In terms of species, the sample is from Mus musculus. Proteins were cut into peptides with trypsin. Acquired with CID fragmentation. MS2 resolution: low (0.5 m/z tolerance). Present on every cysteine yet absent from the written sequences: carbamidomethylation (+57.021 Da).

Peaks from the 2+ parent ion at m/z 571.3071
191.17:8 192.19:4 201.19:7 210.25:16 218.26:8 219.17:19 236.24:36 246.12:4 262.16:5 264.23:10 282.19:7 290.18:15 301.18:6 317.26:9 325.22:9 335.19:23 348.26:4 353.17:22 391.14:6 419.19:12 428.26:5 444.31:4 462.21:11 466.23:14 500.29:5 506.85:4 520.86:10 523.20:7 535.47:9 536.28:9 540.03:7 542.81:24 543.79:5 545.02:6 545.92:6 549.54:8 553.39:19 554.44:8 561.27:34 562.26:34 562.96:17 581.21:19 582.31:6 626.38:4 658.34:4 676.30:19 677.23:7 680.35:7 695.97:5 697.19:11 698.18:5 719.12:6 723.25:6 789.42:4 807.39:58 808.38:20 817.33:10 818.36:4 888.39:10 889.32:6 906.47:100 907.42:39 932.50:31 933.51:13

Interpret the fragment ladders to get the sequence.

Precursor m/z 571.3071 at 2+ works out to 1140.600 Da neutral mass.

y ladder, starting at 19.018 for water plus a proton, read from the C-terminus:
y ion 210.25: +191.23 = a gap, not read here
y ion 325.22: +114.97 = D
y ion 462.21: +136.99 = H
y ion 561.27: +99.06 = V
y ion 676.30: +115.03 = D
y ion 807.39: +131.09 = M
y ion 906.47: +99.08 = V
Spacing between the final y ion and MH+: 235.14 = a gap, not read here

Series: b; read from: N-terminus; start: a proton (1.007):
b ion 236.24: +235.23 = a gap, not read here
b ion 335.19: +98.95 = V
b ion 466.23: +131.04 = M
b ion 581.21: +114.98 = D
b ion 680.35: +99.14 = V
b ion 817.33: +136.98 = H
b ion 932.50: +115.17 = D
Step from the last b ion to MH+ less water: 191.10 = a gap, not read here

That gives [235.23 Da]VMDVHD[191.23 Da]; these steps do not settle the rest.

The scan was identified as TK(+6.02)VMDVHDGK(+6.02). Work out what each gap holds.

TK(+6.02) weighs 235.163, for the gap of 235.23.
GK(+6.02) weighs 191.137, for the gap of 191.23.
Its calculated mass is 1140.600 Da, and the precursor gives 1140.600.

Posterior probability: 0.99
Peak identities:
m/z 210.25: y2
m/z 218.26: b2-18
m/z 219.17: b2-17
m/z 236.24: b2
m/z 317.26: b3-18
m/z 325.22: y3
m/z 335.19: b3
m/z 444.31: y4-18
m/z 462.21: y4
m/z 466.23: b4
m/z 520.86: y9(2+)
m/z 561.27: y5
m/z 562.26: prec-18(2+)
m/z 581.21: b5
m/z 582.31: b5 isotope
m/z 658.34: y6-18
m/z 676.30: y6
m/z 677.23: y6 isotope
m/z 680.35: b6
m/z 807.39: y7
m/z 808.38: y7 isotope
m/z 817.33: b7
m/z 818.36: b7 isotope
m/z 888.39: y8-18
m/z 906.47: y8
m/z 907.42: y8 isotope
m/z 932.50: b8
m/z 933.51: b8 isotope